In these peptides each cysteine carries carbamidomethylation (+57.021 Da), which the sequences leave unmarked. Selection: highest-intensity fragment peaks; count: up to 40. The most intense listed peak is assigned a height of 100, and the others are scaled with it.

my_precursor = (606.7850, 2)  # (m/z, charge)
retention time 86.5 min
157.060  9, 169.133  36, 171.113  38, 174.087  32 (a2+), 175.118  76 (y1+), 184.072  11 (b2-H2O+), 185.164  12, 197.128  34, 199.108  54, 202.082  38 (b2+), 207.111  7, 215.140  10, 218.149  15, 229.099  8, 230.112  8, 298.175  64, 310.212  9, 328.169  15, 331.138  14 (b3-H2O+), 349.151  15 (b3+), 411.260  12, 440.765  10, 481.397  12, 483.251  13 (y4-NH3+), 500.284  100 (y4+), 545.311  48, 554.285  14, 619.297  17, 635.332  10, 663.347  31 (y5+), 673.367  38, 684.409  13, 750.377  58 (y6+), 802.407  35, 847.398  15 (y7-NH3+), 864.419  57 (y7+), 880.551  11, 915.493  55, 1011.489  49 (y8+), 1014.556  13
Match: NSFNSYPLDR [99%]
Share of listed intensity explained: 46% | Cleavages seen: 6 of 9 | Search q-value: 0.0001 | Precursor neutral mass: 1211.555 Da | Residues the ladder does not order: N1-S2, P7-D9
Probably mixed in: TPVIEGAPMVAK/2 at m/z 606.84, with 199.108: b2+ | 218.149: y2+ | 298.175: b3+ | 411.260: b4+ | 545.311: y5+ | 673.367: y7+ | 802.407: y8+ | 915.493: y9+

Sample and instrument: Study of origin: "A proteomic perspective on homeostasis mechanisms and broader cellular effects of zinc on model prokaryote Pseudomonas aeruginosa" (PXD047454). The origin of the sample is Pseudomonas aeruginosa PAO1. Recorded for this sample: material: cells; medium: M9 minimal medium; time: 16 h (mid-log phase). The peptides come from proteins digested with trypsin. Acquisition was done on Q Exactive.